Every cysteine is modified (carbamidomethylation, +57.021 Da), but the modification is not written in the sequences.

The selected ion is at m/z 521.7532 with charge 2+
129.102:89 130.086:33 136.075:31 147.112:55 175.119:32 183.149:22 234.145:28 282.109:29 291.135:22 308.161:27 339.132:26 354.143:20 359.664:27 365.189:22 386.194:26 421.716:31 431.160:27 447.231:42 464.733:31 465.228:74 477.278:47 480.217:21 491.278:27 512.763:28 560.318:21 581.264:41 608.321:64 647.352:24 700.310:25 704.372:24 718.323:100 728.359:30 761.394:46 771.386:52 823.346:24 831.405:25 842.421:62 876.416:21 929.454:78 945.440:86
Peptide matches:
#1 NPIHTDMSK (confidence 99%)
Chemical formula: C43H71N13O15S; Precursor error: +0.5 ppm; Bond coverage: 8 of 8; Protein match: Aquaporin-11 (Aqp11, Q8BHH1); Position in protein: 157-165; Protein's organism: Mus musculus; Precursor neutral mass: 1041.492 Da; Residues whose order the peaks leave open: none
Annotation:
129.102 89 y(1)-H2O
130.086 33 y(1)-NH3
136.075 31 ?
147.112 55 y(1)
175.119 32 ?
183.149 22 ?
234.145 28 y(2)
282.109 29 ?
291.135 22 y(5)++
308.161 27 b(3)-NH3
339.132 26 ?
354.143 20 internal HTD
359.664 27 y(6)++
365.189 22 y(3)
386.194 26 ?
421.716 31 ?
431.160 27 ?
447.231 42 ?
464.733 31 y(8)++
465.228 74 ?
477.278 47 ?
480.217 21 y(4)
491.278 27 ?
512.763 28 ?
560.318 21 ?
581.264 41 y(5)
608.321 64 ?
647.352 24 ?
700.310 25 y(6)-H2O
704.372 24 ?
718.323 100 y(6)
728.359 30 ?
761.394 46 ?
771.386 52 ?
823.346 24 ?
831.405 25 y(7)
842.421 62 ?
876.416 21 ?
929.454 78 ?
945.440 86 ?

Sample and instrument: Organism of origin: Mus musculus. The study asks how amino acids regulate ammonia removal and shows that SIRT4 removes lysine carbamylation from ornithine transcarbamylase (OTC K307) to inactivate it. These two runs are carbamyl-lysine-enriched peptide analyses of mouse liver, used to screen for carbamylated proteins. Conditions of this sample: material: liver; extract: carbamyl-lysine peptide immunoenrichment. The enzyme used for digestion was trypsin. The instrument in this experiment was Orbitrap Fusion Lumos; ions were fragmented by HCD.